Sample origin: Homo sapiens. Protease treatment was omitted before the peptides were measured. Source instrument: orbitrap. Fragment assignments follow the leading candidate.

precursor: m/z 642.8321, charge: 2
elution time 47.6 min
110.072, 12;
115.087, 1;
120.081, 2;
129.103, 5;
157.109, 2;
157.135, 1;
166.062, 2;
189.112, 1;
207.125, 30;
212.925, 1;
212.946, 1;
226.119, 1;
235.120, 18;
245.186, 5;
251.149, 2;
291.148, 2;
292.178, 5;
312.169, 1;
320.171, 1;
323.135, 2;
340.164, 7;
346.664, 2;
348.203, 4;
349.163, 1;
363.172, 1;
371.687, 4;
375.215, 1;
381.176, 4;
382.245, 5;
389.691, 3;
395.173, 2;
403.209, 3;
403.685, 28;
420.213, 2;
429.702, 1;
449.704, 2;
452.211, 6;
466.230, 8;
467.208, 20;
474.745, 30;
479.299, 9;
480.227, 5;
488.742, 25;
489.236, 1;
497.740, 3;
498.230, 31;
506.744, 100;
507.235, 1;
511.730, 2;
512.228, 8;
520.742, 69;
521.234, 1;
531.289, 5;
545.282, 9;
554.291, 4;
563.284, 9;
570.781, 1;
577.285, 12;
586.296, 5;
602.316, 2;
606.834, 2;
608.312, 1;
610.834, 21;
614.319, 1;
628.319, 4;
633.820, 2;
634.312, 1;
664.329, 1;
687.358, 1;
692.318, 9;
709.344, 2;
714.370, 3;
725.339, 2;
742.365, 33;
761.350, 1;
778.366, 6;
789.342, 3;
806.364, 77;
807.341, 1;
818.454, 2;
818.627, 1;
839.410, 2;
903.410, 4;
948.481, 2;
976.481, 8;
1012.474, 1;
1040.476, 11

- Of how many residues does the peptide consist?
  Residues: 10.

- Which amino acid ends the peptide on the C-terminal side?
  Leucine or isoleucine, symbol L/I.

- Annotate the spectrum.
  y2 = 245.186; y3 = 382.245; y4 = 479.299; y7 = 818.454; b2 = 320.171; b3 = 467.208; b5 = 692.318; b5²⁺ = 346.664; b6 = 806.364; b6²⁺ = 403.685; b7 = 903.410; b7²⁺ = 452.211; b8 = 1040.476; b8²⁺ = 520.742; b9²⁺ = 577.285; b3-CH4SO = 403.209; b5-CH4SO = 628.319; b6-CH4SO = 742.365; b6-NH3 = 789.342; b6-NH3²⁺ = 395.173; b8-CH4SO = 976.481; b8-NH3²⁺ = 512.228; a2 = 292.178; a5 = 664.329; a6 = 778.366; a8 = 1012.474; prec-CH4SO²⁺ = 610.834; prec-H2O²⁺ = 633.820; prec-NH3²⁺ = 634.312; PH-CO internal = 207.125; PQ internal = 226.119; PH internal = 235.120; HI internal = 251.149; PQN internal = 340.164; PHI internal = 348.203; NPH internal = 349.163; PQNPHI internal = 687.358; immonium H = 110.072

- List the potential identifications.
  RYM[+15.9949]PQNPHII
P(correct): 99%

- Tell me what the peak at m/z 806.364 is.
  The identity of the m/z 806.364 peak is b6: the first 6 residues (RYMPQN), charge 1+.

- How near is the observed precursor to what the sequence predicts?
  The computed m/z is 642.8295; the error is therefore +4.0 ppm.

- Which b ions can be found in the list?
  b2, b3, b5, b6, b7, b8 and b9.